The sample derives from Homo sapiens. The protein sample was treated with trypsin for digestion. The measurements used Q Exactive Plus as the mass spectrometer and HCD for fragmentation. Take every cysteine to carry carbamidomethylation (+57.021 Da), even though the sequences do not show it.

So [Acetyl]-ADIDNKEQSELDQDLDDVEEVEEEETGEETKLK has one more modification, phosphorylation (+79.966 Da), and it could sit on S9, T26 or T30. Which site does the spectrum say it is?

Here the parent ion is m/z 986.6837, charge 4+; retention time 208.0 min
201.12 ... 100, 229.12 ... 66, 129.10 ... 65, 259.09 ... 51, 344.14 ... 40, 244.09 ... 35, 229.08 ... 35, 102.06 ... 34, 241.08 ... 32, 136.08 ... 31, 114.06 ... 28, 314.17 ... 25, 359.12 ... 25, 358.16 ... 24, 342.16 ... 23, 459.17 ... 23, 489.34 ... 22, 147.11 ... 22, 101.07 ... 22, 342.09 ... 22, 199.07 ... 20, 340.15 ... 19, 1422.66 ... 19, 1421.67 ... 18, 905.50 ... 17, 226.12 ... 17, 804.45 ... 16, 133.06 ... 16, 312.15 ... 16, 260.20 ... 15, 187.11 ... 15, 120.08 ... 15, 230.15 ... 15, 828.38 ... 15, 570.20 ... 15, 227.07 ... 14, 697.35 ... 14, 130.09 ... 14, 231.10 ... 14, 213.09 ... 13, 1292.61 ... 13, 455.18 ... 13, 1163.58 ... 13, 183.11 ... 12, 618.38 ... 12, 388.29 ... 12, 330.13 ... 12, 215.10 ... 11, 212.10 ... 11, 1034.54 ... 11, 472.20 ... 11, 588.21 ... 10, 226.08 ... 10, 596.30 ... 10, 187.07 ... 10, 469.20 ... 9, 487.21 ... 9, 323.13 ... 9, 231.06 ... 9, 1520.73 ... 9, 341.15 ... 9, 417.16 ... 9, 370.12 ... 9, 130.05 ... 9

Site: S9. Peptide: [Acetyl]-ADIDNKEQS[Phospho]ELDQDLDDVEEVEEEETGEETKLK. When tested against y8 at 905.50, y11 at 1292.61 and y12 at 1421.67, the placement at S9 holds and the placement at T26 does not. S9, not T30, is consistent with y4 at 489.34, y8 at 905.50 and y12 at 1421.67.

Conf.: probable
What each peak is: y1-H2O = 129.10 | internal DID = 344.14 | b2 = 229.08 | immonium E = 102.06 | b1 = 114.06 | a3 = 314.17 | internal DQD = 359.12 | internal ELD = 358.16 | b3 = 342.16 | internal DLDD = 459.17 | y4 = 489.34 | y1 = 147.11 | immonium Q = 101.07 | internal ELD-H2O = 340.15 | y12 = 1421.67 | y8 = 905.50 | y7 = 804.45 | y2 = 260.20 | b7 = 828.38 | y1-NH3 = 130.09 | y11 = 1292.61 | y10 = 1163.58 | y5 = 618.38 | y3 = 388.29 | internal DDV = 330.13 | y9 = 1034.54 | internal LDQD = 472.20 | y13 = 1520.73 | internal EETG = 417.16